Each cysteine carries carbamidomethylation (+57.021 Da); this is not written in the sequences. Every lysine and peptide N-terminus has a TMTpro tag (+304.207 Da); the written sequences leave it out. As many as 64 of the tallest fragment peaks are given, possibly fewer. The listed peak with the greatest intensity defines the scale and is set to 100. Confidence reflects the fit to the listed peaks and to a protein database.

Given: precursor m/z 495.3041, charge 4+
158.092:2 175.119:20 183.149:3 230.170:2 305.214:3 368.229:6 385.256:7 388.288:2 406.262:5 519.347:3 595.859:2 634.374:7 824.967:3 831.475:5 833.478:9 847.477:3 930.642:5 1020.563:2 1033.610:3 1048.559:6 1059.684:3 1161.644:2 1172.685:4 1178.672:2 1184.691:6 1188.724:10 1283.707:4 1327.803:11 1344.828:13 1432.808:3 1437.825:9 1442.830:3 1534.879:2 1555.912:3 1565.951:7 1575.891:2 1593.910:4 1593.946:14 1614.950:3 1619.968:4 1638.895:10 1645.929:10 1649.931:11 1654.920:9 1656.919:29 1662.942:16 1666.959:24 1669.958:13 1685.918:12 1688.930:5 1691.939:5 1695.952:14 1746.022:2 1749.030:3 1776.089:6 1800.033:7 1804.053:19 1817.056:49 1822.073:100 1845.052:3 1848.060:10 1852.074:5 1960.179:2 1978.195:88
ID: TLDREELKPIR
P(correct): 0.99
Close rivals: none
Modifications: only the fixed ones
Calculated monoisotopic mass: 1977.1868 Da
Mass error: +0.2 ppm
Matched intensity: 33%
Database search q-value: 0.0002
Protein: Carnitine O-palmitoyltransferase 1, liver isoform (Cpt1a, P32198)
Protein positions: 285-295
Organism: Rattus norvegicus
Measured neutral mass: 1977.187 Da
Stretches of unproven order: P9-I10
Peak identities: 175.119 [y1] | 385.256 [y3] | 930.642 [y5] | 1059.684 [y6] | 1188.724 [y7] | 1344.828 [y8] | 406.262 [b1] | 519.347 [b2] | 634.374 [b3] | 1048.559 [b6] | 1161.644 [b7] | 1593.946 [b8] | 158.092 [y1-NH3] | 368.229 [y3-NH3] | 1327.803 [y8-NH3] | 1442.830 [y9-NH3] | 1555.912 [y10-NH3] | 1020.563 [a6] | 1565.951 [a8] | 1978.195 [p] | 305.214 [tag ion]

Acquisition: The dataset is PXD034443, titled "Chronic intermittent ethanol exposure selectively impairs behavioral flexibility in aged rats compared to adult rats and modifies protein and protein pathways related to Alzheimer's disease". The biological source of the sample is Rattus norvegicus. Recorded for this sample: material: hippocampus; time: young adult (8 weeks old at start); tmt mix: ethanol gavage and water gavage rats; fraction: 3. Digestion: trypsin. Data were collected on Q Exactive HF.